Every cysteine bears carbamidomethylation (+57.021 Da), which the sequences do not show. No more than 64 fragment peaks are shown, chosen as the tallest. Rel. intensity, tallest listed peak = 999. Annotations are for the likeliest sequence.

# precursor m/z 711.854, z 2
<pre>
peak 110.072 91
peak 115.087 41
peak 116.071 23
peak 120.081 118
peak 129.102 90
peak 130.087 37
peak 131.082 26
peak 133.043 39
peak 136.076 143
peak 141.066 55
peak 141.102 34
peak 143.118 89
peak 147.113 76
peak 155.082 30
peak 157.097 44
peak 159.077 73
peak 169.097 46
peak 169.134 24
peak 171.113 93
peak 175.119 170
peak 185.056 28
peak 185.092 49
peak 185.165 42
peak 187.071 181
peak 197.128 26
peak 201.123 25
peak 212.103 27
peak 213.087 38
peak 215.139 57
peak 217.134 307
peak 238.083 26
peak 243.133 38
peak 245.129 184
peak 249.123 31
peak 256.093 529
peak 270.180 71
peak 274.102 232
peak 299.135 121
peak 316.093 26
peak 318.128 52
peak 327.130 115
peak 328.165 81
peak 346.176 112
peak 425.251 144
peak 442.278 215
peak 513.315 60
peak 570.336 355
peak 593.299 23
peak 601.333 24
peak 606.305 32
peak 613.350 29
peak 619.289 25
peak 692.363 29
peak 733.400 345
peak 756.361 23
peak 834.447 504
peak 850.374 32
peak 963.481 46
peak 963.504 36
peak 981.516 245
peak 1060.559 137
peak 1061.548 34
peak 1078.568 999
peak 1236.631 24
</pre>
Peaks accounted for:
175.12	y1
442.28	y4
513.32	y5
570.34	y6
733.40	y7
834.45	y8
981.52	y9
1078.57	y10
1236.63	y12
187.07	b2
274.10	b3
425.25	y4-NH3
963.50	y9-H2O
1060.56	y10-H2O
1061.55	y10-NH3
256.09	b3-H2O
327.13	b4-H2O
159.08	a2
141.10	AP-CO internal
143.12	GL-CO internal
155.08	PG internal
169.10	AP internal
171.11	GL internal
217.13	PF-CO internal
245.13	PF internal
249.12	FT internal
328.17	PFT-H2O internal
346.18	PFT internal
120.08	immonium F
136.08	immonium Y
Candidate sequences:
1. ADSAPFTYGAPGLR [99%]
Modifications: none; Formula: C64H95N17O20; Intensity explained: 80%

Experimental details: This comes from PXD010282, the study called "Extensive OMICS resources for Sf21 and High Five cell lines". The study's record names Spodoptera frugiperda and Trichoplusia ni. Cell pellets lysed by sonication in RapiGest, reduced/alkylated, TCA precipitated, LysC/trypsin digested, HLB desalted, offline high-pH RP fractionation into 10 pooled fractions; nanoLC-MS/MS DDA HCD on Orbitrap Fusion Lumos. Experimental condition: strain: Sf21; material: cells; extract: tryptic peptides, high pH reversed-phase prefractionated; method: MaxQuant Andromeda peak list, HCD FTMS. Proteolysis was carried out with trypsin. The software merged each recognised isotope cluster into one peak at charge 1.